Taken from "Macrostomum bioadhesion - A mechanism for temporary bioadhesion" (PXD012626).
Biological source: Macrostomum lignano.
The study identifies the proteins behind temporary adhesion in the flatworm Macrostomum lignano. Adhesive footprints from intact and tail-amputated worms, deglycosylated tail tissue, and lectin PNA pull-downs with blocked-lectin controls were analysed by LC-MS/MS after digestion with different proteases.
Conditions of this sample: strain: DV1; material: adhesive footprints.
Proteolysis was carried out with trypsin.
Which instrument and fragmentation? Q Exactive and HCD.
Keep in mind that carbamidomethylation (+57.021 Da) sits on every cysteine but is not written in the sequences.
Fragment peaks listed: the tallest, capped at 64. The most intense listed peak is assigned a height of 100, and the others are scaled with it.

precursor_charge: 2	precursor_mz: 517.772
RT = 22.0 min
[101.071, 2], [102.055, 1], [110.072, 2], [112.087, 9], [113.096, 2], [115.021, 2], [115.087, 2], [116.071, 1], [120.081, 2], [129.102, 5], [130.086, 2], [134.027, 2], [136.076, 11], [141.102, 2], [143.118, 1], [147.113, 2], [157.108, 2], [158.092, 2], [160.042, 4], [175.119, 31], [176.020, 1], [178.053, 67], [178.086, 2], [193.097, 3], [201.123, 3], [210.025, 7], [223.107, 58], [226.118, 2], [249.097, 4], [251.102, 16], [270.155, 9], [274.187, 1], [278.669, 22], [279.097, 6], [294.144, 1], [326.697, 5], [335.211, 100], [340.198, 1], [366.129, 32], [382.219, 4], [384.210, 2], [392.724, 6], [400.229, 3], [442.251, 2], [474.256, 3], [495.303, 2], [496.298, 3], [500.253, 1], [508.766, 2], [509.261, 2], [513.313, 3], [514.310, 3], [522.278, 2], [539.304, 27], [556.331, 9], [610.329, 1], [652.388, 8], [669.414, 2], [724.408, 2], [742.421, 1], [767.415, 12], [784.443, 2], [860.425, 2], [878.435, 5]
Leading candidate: SYDLPQRR
P(correct): 99%
Calculated monoisotopic mass: 1033.5305 Da
Measured neutral mass: 1033.529 Da
Residues whose order the peaks leave open: P5-R7
What each peak is:
* 335.21 = y5 2+
* 223.11 = a2
* 366.13 = b3
* 175.12 = y1
* 539.30 = y4-NH3
* 278.67 = y4 2+
* 251.10 = b2
* 767.42 = y6-NH3
* 136.08 = Y immonium
* 112.09 = R-NH3 immonium
* 556.33 = y4
* 270.16 = y4-NH3 2+
* 652.39 = y5-NH3
* 279.10 = int YD
* 392.72 = y6 2+
* 326.70 = y5-NH3 2+
* 382.22 = int PQR
* 474.26 = y7 2+
* 442.25 = y3-NH3
* 784.44 = y6
* 226.12 = int PQ
* 860.43 = b7
* 158.09 = y1-NH3
* 101.07 = Q immonium
* 669.41 = y5
* 495.30 = int LPQR
* 384.21 = y6-NH3 2+
* 508.77 = prec-H2O 2+
* 157.11 = y1-H2O
* 509.26 = prec-NH3 2+